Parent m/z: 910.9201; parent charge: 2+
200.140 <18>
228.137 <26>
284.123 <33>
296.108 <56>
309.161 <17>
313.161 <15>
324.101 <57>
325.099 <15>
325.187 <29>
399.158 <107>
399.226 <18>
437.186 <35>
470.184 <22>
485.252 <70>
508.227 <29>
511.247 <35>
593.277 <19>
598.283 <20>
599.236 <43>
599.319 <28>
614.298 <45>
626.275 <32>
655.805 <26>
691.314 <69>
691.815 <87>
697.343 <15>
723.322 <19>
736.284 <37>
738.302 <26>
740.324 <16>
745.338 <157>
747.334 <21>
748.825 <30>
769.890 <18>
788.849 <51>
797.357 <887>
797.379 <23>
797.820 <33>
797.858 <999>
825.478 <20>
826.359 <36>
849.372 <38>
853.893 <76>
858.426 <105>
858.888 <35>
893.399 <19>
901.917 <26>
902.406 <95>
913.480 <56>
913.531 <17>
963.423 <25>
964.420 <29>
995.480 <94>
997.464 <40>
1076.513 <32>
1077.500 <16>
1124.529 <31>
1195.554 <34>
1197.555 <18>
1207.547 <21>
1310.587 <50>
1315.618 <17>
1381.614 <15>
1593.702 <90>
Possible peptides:
  NLPDADAEHLMEYFR - confident, 99%
Elemental formula: C80H117N21O26S
Theoretical neutral mass: 1819.8199 Da
Backbone bonds with an ion: 12 of 14
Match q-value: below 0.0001
Precursor neutral mass: 1819.826 Da
Peak labels:
m/z 200.140: a2+
m/z 228.137: b2+
m/z 284.123: internal PDA
m/z 325.187: b3+
m/z 485.252: y3+
m/z 511.247: b5+
m/z 598.283: y9++
m/z 599.236: internal PDADAE
m/z 614.298: y4+
m/z 626.275: b6+
m/z 655.805: y10++
m/z 691.314: y11++
m/z 691.815: y11++ 13C
m/z 740.324: y12-NH3++
m/z 745.338: y5+
m/z 748.825: y12++
m/z 788.849: y13-NH3++
m/z 797.357: y13++
m/z 797.858: y13++ 13C
m/z 826.359: b8+
m/z 853.893: y14++
m/z 858.426: y6+
m/z 901.917: parent-H2O++
m/z 902.406: parent-NH3++
m/z 963.423: b9+
m/z 964.420: b9+ 13C
m/z 995.480: y7+
m/z 1076.513: b10+
m/z 1124.529: y8+
m/z 1195.554: y9+
m/z 1207.547: b11+
m/z 1310.587: y10+
m/z 1381.614: y11+
m/z 1593.702: y13+

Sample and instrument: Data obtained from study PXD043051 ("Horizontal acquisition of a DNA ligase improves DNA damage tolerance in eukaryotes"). The material is from Adineta vaga. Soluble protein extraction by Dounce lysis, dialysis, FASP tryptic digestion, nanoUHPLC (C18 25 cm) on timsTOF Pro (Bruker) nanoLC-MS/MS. Sample conditions: material: whole animal soluble protein extract. Digestion: trypsin. The mass spectrometer was timsTOF Pro.